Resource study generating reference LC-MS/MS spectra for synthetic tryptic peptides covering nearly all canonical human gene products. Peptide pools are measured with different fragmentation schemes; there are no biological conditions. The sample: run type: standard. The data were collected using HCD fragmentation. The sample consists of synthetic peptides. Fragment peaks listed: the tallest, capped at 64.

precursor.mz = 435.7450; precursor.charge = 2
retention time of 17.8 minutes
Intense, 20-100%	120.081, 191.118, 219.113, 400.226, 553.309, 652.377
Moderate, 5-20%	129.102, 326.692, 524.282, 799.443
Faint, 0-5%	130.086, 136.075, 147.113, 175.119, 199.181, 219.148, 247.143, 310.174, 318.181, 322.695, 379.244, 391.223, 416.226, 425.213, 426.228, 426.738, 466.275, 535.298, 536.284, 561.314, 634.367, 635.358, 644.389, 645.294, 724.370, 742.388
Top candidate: AFVSRYK, 0.99
Explained intensity: 92%
Peaks accounted for: 652.38 y5, 191.12 a2, 553.31 y4, 219.11 b2, 400.23 y6^2+, 120.08 immonium F, 326.69 y5^2+, 799.44 y6, 129.10 y1-H2O, 634.37 y5-H2O, 219.15 internal-FV-CO, 147.11 y1, 426.74 precursor-H2O^2+, 724.37 b6, 561.31 b5, 535.30 y4-H2O, 318.18 b3, 130.09 y1-NH3, 466.28 y3, 536.28 y4-NH3, 310.17 y2, 247.14 internal-FV, 136.08 immonium Y, 391.22 y6-H2O^2+